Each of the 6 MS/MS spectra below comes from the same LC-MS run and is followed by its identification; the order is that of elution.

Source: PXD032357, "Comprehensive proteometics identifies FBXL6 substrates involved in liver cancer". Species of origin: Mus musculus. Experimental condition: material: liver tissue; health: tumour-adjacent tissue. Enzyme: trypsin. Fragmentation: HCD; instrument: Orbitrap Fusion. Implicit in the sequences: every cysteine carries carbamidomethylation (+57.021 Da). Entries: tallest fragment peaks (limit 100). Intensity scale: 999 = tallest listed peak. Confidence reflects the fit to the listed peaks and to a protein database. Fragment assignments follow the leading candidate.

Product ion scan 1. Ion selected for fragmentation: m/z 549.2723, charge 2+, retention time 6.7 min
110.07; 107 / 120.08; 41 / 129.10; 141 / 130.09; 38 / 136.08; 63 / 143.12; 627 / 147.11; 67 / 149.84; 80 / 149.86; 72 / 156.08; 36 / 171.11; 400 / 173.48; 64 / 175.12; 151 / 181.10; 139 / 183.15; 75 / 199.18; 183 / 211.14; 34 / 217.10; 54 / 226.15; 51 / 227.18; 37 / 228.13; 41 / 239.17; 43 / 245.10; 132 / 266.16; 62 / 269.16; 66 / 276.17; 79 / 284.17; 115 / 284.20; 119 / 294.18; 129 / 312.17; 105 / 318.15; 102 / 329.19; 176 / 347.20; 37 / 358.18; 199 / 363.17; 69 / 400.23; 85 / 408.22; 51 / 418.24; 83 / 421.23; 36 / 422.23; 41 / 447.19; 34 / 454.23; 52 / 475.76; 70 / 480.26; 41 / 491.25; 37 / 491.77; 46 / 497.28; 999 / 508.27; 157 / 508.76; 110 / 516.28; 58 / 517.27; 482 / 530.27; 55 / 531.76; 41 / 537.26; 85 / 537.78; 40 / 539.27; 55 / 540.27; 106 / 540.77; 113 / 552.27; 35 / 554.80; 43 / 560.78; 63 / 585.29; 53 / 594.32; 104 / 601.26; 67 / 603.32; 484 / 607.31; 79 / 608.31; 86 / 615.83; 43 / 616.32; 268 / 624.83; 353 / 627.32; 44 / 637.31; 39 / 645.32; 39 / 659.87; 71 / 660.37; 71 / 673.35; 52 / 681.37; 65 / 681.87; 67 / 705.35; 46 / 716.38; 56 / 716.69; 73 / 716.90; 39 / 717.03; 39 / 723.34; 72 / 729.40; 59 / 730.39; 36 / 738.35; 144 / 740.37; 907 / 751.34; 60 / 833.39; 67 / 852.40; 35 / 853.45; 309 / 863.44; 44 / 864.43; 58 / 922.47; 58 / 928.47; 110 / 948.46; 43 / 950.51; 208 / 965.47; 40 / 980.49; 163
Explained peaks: 497.28: y5, 740.37: y7, 517.27: precursor-CH4SO^2, 853.45: y8, 950.51: y9, 358.18: b3, 329.19: y3, 175.12: y1, 181.10: b2-CH4SO, 245.10: b2, 294.18: b3-CH4SO, 540.77: precursor-NH3^2, 540.27: precursor-H2O^2, 312.17: y3-NH3, 608.31: y6-H2O, 400.23: y4, 537.26: b5-CH4SO, 723.34: y7-NH3, 475.76: y9^2, 601.26: b5, 751.34: b7-H2O, 217.10: a2, 408.22: b4-CH4SO, 705.35: b7-CH4SO
Best hit: M(+15.99)PINEPAPGR
ID confidence: 99%

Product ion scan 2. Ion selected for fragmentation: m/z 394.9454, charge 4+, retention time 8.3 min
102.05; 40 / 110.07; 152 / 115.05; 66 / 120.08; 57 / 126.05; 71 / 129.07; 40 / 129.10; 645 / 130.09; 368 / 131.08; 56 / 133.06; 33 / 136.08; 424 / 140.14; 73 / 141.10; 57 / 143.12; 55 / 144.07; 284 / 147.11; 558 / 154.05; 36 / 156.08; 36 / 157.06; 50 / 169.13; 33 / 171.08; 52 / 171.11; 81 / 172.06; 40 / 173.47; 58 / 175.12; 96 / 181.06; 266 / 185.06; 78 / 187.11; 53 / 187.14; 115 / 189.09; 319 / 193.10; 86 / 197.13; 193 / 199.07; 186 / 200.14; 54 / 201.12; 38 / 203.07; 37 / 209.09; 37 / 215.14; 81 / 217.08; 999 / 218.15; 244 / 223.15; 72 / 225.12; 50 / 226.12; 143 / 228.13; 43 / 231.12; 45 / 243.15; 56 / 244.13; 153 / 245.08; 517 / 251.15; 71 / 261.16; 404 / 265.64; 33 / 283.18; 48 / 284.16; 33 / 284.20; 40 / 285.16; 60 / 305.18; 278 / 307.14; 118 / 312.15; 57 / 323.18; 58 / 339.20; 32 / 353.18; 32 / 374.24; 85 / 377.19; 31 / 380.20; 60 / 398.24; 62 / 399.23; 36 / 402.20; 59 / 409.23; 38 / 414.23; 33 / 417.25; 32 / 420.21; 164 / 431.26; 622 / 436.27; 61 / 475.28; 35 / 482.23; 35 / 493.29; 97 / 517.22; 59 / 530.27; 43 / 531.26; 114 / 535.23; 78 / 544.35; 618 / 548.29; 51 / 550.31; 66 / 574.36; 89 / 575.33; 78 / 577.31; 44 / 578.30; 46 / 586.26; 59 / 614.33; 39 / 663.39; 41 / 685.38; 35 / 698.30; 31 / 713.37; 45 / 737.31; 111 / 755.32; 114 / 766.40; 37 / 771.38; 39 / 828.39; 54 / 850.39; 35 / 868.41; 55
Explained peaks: 217.08: b2, 129.10: y1-H2O, 147.11: y1, 136.08: Imm-Y, 130.09: y1-NH3, 189.09: a2, 305.18: y3, 218.15: y2, 199.07: b2-H2O, 420.21: y4, 110.07: Imm-H, 755.32: y7, 737.31: y7-H2O, 493.29: internal-IK(+114.04)H, 535.23: y5, 550.31: internal-K(+114.04)HIG, 402.20: y4-H2O, 312.15: b3-H2O, 868.41: y8, 200.14: y2-H2O, 201.12: y2-NH3, 850.39: y8-H2O, 698.30: y6
Best hit: DTIK(+114.04)HIGYDDSAK
ID confidence: 99%

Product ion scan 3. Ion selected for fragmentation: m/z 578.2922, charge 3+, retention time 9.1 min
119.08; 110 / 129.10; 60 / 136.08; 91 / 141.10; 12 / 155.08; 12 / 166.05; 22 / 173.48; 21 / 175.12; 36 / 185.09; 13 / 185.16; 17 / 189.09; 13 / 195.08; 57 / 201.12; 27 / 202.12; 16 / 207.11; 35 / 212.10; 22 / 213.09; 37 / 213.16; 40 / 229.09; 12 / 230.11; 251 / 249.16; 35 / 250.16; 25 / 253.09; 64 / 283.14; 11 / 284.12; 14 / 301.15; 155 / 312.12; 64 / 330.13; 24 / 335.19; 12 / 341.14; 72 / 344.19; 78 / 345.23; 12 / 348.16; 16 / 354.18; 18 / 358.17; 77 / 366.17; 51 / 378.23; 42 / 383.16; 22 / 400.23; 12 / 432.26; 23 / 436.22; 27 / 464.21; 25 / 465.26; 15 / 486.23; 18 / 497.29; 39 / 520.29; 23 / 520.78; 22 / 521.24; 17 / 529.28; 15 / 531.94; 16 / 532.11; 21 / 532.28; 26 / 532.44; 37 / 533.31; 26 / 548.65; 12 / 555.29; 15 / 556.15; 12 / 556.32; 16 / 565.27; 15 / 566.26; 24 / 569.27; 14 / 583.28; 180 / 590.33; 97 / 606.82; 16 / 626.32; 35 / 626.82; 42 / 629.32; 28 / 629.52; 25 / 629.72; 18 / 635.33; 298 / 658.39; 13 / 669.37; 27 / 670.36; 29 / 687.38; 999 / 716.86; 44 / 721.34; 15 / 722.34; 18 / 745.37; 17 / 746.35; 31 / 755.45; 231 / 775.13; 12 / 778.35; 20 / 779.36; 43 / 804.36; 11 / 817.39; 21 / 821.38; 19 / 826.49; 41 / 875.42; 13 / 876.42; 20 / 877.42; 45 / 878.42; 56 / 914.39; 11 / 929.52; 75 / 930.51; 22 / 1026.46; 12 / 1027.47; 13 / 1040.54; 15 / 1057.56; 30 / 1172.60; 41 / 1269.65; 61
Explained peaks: 687.38: y7, 635.33: y11^2, 230.11: b2, 583.28: internal-PDQK(+114.04), 301.15: b3, 590.33: y6, 136.08: Imm-Y, 344.19: y7^2, 929.52: y8, 341.14: internal-PDQ, 1269.65: y11, 716.86: y12^2, 626.82: y11-NH3^2, 1172.60: y10, 213.09: b2-NH3, 175.12: y1, 626.32: y11-H2O^2, 1057.56: y9, 670.36: y7-NH3, 436.22: a4, 669.37: y7-H2O, 533.31: y5, 464.21: b4, 432.26: y4, 520.29: y9-H2O^2, 520.78: y9-NH3^2, 212.10: b2-H2O, 486.23: internal-DQK(+114.04), 202.12: a2, 1040.54: y9-NH3, 465.26: y8^2, 529.28: y9^2, 284.12: b3-NH3, 189.09: internal-TS, 155.08: internal-PG, 345.23: y3, 335.19: y7-H2O^2, 804.36: b7, 283.14: b3-H2O
Best hit: TQAYPDQK(+114.04)PGTSGLR
ID confidence: 99%

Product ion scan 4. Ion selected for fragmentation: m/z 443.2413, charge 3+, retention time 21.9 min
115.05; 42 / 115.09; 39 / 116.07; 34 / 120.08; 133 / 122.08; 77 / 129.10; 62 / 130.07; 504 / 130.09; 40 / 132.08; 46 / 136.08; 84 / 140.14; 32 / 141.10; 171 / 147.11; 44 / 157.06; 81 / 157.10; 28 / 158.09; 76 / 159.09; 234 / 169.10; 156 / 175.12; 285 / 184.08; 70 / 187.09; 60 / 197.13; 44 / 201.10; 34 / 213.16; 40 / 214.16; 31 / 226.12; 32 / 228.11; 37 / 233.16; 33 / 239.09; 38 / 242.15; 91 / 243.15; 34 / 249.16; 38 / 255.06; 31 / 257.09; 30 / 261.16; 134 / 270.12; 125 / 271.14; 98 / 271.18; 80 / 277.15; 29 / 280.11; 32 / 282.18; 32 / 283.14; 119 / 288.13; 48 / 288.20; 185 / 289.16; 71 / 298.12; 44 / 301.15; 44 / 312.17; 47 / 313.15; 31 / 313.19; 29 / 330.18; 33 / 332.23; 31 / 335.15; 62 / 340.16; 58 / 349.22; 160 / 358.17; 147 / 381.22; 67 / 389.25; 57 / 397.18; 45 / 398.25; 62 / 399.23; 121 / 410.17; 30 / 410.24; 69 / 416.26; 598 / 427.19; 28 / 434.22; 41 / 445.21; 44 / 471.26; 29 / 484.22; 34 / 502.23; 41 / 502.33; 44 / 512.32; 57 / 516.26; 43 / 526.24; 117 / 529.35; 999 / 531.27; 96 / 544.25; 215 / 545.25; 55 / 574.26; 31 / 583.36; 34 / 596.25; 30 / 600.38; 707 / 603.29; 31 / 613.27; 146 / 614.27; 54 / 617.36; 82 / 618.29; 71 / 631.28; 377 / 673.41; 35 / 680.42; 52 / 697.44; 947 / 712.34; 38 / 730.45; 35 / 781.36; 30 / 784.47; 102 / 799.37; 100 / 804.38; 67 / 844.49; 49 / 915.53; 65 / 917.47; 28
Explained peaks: 529.35: y4, 697.44: y6, 600.38: y5, 416.26: y3, 631.28: b4, 175.12: y1, 159.09: Imm-W, 544.25: b3, 288.20: y2, 141.10: internal-PA-CO, 349.22: y6^2, 169.10: internal-PA, 358.17: b2, 613.27: b4-H2O, 399.23: y3-NH3, 526.24: b3-H2O, 784.47: y7, 799.37: b6, 242.15: internal-LQ, 271.18: y2-NH3, 158.09: y1-NH3, 410.24: internal-PALQ, 398.25: y3-H2O, 340.16: b2-H2O, 512.32: y4-NH3, 516.26: a3, 583.36: y5-NH3, 330.18: a2, 282.18: internal-PAL, 214.16: internal-LQ-CO, 781.36: b6-H2O, 313.19: internal-ALQ
Best hit: DK(+114.04)WSPALQIR
ID confidence: 99%

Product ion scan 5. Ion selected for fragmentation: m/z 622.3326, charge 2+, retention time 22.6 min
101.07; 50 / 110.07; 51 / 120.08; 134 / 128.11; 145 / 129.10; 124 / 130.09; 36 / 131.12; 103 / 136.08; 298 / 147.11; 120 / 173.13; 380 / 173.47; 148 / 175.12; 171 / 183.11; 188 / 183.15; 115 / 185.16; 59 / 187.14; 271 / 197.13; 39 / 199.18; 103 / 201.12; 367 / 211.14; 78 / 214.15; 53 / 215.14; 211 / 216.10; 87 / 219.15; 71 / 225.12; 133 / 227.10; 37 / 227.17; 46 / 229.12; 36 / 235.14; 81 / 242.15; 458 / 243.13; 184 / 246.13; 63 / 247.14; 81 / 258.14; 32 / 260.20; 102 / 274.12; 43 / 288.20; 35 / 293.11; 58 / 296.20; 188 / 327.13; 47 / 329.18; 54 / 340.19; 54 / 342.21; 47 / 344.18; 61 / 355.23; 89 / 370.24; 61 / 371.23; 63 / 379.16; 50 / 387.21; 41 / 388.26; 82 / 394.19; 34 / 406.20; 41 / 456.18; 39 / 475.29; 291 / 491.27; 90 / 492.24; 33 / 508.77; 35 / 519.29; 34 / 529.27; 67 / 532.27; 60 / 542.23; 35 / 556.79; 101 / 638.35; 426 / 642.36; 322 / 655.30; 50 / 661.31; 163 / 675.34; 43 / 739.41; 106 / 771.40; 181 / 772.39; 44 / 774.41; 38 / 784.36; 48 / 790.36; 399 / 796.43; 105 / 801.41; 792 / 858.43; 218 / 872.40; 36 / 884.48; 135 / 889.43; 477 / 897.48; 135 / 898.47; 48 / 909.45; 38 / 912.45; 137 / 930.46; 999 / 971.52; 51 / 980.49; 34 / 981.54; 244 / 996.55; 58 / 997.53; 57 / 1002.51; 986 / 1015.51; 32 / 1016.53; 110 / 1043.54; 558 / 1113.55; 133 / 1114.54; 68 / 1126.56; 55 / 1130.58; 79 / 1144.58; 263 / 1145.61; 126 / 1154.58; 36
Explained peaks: 930.46: y7, 801.41: y6, 1043.54: y8, 638.35: y5, 173.13: a2, 201.12: b2, 136.08: Imm-Y, 475.29: y4, 1144.58: y9, 183.11: b2-H2O, 296.20: b3-H2O, 912.45: y7-H2O, 129.10: y1-H2O, 147.11: y1, 260.20: y2, 388.26: y3, 371.23: y3-NH3, 344.18: internal-TIE, 370.24: y3-H2O, 329.18: internal-SQL, 101.07: Imm-Q, 406.20: internal-IEY, 456.18: internal-EYY, 130.09: y1-NH3, 542.23: internal-YYSQ
Best hit: VTIEYYSQLK
ID confidence: 99%
Further peaks fit a co-eluting peptide: VFVTGPLPAEGR [z=2] - 175.12: y1, 247.14: b2, 529.27: y5, 642.36: y6, 739.41: y7, 796.43: y8, 897.48: y9, 996.55: y10

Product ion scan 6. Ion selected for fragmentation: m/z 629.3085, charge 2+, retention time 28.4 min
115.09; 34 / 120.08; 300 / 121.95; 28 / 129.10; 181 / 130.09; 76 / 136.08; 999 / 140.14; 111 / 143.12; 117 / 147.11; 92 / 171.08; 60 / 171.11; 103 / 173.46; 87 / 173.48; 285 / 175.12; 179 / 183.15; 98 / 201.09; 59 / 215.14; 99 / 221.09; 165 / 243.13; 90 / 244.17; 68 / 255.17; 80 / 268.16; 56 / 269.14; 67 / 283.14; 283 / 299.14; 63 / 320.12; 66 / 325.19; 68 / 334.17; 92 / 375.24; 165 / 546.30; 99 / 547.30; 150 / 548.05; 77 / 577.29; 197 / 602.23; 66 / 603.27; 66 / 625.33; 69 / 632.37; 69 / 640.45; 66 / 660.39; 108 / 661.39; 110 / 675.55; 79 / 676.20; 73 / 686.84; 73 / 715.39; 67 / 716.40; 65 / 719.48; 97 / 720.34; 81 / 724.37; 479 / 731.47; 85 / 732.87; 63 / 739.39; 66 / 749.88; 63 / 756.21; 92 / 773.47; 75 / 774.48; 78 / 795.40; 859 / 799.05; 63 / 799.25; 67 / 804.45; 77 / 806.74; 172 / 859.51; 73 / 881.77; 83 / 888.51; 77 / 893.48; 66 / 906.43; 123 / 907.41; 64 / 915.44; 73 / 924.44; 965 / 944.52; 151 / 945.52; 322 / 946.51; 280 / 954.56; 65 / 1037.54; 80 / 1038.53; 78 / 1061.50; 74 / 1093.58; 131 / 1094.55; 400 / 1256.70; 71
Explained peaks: 136.08: Imm-Y, 924.44: y8, 795.40: y7, 724.37: y6, 1094.55: y10, 120.08: Imm-F, 577.29: y5, 175.12: y1, 375.24: y3, 221.09: b2, 906.43: y8-H2O, 143.12: internal-GI-CO, 171.11: internal-GI, 215.14: internal-IE-CO, 334.17: b3, 243.13: internal-IE, 1037.54: y9, 907.41: y8-NH3, 201.09: internal-EA
Best hit: YGIEAFSDSLR
ID confidence: 99%